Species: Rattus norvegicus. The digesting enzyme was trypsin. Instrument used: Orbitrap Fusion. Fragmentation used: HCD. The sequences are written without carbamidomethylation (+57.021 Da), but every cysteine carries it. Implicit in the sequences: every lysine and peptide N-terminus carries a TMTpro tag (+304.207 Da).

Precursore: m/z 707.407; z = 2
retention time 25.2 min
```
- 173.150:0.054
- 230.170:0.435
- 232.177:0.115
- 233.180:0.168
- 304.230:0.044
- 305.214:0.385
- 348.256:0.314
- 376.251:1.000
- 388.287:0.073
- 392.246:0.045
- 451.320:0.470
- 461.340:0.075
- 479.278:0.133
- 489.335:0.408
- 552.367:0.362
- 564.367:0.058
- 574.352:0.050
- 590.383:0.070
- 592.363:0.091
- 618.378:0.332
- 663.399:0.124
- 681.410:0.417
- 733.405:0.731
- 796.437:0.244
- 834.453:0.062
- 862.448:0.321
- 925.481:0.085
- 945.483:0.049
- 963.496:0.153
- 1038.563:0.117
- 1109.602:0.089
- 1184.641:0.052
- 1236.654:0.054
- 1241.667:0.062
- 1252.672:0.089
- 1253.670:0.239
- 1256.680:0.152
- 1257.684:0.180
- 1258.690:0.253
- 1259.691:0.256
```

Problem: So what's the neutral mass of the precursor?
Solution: 1412.799 Da = 2 × (m/z − 1.00728).

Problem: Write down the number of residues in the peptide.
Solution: It contains 7 residues.

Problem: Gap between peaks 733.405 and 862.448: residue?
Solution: The residue mass of glutamate (E) is 129.043, which matches the gap of 129.043.

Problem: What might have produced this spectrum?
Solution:
#1 ALEDETK | 99%

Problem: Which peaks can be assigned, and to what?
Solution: 305.214 cleaved tag, 348.256 a1, 376.251 b1, 451.320 y1, 461.340 a2, 489.335 b2, 552.367 y2, 590.383 a3, 618.378 b3, 663.399 y3-H2O, 681.410 y3, 733.405 b4, 796.437 y4, 834.453 a5, 862.448 b5, 925.481 y5, 945.483 b6-H2O, 963.496 b6, 1038.563 y6

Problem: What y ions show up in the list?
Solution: y1, y2, y3, y4, y5 and y6.

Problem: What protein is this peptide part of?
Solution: Myosin-10 (Myh10, Q9JLT0), residues 1182 to 1188.

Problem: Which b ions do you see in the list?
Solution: b1, b2, b3, b4, b5 and b6.

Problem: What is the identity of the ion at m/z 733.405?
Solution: That's b4 at m/z 733.405, in other words the first 4 residues (ALED), charge 1+.